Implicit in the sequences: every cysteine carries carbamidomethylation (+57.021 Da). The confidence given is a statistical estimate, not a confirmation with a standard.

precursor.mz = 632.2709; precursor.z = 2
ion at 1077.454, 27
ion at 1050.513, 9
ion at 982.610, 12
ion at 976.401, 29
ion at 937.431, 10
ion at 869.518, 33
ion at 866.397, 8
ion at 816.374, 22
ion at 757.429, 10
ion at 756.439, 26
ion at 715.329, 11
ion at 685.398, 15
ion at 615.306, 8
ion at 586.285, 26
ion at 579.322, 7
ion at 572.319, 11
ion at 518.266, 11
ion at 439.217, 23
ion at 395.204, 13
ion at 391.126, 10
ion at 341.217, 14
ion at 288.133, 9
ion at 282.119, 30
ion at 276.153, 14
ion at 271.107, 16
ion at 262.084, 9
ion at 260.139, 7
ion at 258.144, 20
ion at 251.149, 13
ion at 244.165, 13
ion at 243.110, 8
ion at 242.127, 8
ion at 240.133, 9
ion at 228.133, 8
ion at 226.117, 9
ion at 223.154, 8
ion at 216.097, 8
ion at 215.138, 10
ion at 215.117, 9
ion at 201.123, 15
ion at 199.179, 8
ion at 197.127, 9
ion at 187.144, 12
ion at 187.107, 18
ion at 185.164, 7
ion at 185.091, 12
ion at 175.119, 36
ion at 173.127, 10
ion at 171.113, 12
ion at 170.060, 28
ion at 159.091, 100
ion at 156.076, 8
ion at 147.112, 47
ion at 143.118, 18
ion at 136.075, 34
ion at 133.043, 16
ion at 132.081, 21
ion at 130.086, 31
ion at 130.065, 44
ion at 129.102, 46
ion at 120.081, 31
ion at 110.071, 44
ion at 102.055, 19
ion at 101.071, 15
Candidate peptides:
- WTCTEFYEK [99%]
PTMs: only the fixed ones
Elemental formula: C58H78N12O18S
Monoisotopic mass: 1262.5278 Da
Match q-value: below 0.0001
Organism: Mus musculus
Neutral mass: 1262.527 Da
Order not shown by the fragments: none
Explained peaks: imm. E at 102.055, imm. F at 120.081, y1-H2O+ at 129.102, y1-NH3+ at 130.086, imm. C(cam) at 133.043, imm. Y at 136.075, y1+ at 147.112, imm. W at 159.091, y2-H2O+ at 258.144, a2+ at 260.139, y2+ at 276.153, b2+ at 288.133, internal CTE at 391.126, y3+ at 439.217, y4+ at 586.285, y5+ at 715.329, y6+ at 816.374, y7+ at 976.401, y8+ at 1077.454

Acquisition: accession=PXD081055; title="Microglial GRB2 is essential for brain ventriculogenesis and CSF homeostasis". The specimen is from Mus musculus. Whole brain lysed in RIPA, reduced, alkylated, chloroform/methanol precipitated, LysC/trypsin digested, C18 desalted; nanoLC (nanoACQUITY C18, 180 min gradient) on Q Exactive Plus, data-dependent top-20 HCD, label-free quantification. Sample details: material: whole brain; genotype: wild type (Grb2 fl/fl control). The enzyme used for digestion was trypsin. The fragmentation method was HCD, and the measurements were made on Q Exactive Plus.